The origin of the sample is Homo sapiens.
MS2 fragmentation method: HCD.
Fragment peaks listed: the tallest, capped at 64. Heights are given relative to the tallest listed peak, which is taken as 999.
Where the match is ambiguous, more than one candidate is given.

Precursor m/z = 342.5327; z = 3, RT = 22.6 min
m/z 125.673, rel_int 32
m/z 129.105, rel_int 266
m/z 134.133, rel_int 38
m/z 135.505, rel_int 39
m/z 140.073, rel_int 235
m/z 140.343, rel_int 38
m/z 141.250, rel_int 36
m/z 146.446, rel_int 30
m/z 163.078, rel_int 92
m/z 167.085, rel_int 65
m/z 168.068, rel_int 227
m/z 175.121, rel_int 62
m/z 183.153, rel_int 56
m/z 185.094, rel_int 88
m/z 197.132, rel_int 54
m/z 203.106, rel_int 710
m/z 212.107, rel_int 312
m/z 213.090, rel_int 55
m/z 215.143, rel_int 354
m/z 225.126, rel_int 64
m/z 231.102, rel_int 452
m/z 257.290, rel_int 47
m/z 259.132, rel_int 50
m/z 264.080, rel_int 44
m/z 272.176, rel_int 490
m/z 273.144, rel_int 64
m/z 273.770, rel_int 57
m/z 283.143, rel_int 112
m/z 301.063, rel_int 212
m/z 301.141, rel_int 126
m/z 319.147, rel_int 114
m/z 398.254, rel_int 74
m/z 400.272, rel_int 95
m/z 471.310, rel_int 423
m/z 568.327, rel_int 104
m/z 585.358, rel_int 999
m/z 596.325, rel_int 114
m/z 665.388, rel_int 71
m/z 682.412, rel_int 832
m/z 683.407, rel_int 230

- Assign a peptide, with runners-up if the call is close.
    TELPNAKPR (99%)

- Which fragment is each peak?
  y5 = 585.358 | y6 = 682.412 | a2 = 203.106 | y2 = 272.176 | b2 = 231.102 | y4 = 471.310 | int. PN = 212.107 | int. PNA = 283.143 | y5-NH3 = 568.327 | y3 = 400.272 | y7^2+ = 398.254 | y6-NH3 = 665.388 | y1 = 175.121 | b2-H2O = 213.090

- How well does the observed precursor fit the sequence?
  The m/z should be 342.5295 in theory, so the error is +9.5 ppm.

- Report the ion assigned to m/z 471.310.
  The peak at m/z 471.310 is the ion y4, which here means the last 4 residues (AKPR), charge 1+.

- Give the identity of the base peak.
  m/z 585.358: y5, the last 5 residues (NAKPR), charge 1+.

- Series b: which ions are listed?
  b2.